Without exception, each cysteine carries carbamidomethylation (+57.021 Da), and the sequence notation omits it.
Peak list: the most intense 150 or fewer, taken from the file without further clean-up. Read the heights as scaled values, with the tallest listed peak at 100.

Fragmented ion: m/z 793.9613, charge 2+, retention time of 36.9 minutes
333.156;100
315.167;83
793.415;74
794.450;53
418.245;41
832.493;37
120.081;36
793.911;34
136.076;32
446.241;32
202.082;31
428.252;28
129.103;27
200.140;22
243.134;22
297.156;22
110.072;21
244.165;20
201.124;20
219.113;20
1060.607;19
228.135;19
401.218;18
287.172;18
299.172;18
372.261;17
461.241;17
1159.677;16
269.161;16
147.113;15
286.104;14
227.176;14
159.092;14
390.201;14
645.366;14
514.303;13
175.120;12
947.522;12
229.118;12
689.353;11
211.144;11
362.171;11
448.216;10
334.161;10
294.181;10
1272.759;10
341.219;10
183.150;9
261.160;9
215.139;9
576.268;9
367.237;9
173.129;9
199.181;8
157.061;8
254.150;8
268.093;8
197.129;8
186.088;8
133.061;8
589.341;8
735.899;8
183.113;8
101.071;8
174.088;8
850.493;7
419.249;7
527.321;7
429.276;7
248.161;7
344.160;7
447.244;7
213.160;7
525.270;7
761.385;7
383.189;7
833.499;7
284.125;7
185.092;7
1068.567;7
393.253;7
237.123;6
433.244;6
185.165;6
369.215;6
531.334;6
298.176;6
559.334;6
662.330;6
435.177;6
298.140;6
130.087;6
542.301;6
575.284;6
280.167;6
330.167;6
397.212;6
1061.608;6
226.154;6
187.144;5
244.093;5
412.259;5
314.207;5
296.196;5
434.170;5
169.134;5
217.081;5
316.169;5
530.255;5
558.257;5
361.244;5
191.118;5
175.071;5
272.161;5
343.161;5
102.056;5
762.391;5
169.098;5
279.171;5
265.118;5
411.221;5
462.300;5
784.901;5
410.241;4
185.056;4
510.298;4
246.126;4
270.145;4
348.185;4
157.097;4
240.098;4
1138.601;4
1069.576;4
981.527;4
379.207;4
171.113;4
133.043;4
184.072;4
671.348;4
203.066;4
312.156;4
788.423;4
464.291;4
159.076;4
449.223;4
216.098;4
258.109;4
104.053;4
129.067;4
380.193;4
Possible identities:
  NSLLVLDPTYVKPK - 99%
Modifications: none
Chemical formula: C74H123N17O21
Error: +0.1 ppm
Share of listed intensity explained: 29%
Backbone bonds with an ion: 9 of 13
Protein: Nuclear segregation protein BFR1 (BFR1, P38934)
Residues: 294-307
Precursor neutral mass: 1585.908 Da
Cleavage: one end was not made by the enzyme
Interpreted peaks: y1-H2O+ = 129.103; y1-NH3+ = 130.087; Imm-Y = 136.076; y1+ = 147.113; a2+ = 174.088; b2-H2O+ = 184.072; b2-NH3+ = 185.056; b2+ = 202.082; y2-H2O+ = 226.154; y2+ = 244.165; a3+ = 287.172; SLL-H2O internal = 296.196; b3-H2O+ = 297.156; b3-NH3+ = 298.140; SLL internal = 314.207; b3+ = 315.167; b3+ isotope = 316.169; PTY-H2O internal = 344.160; PTY internal = 362.171; y3+ = 372.261; b4-H2O+ = 410.241; b4-NH3+ = 411.221; b4+ = 428.252; PTYV internal = 461.241; b5-NH3+ = 510.298; b5+ = 527.321; y7+ = 832.493; y7+ isotope = 833.499; y8+ = 947.522; y9+ = 1060.607; y9+ isotope = 1061.608; y10+ = 1159.677; y11+ = 1272.759

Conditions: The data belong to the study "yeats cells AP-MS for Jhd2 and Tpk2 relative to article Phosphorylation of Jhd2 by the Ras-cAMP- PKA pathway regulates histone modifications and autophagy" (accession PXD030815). Taxon: Saccharomyces cerevisiae. Experimental condition: material: affinity-purified protein complexes from cell lysate; medium: YPD rich medium; time: grown to OD600 1.0; extract: anti-FLAG or IgG bead affinity purification, on-bead trypsin digest. The enzyme used for digestion was trypsin. MS/MS on Q Exactive HF, fragmentation by HCD.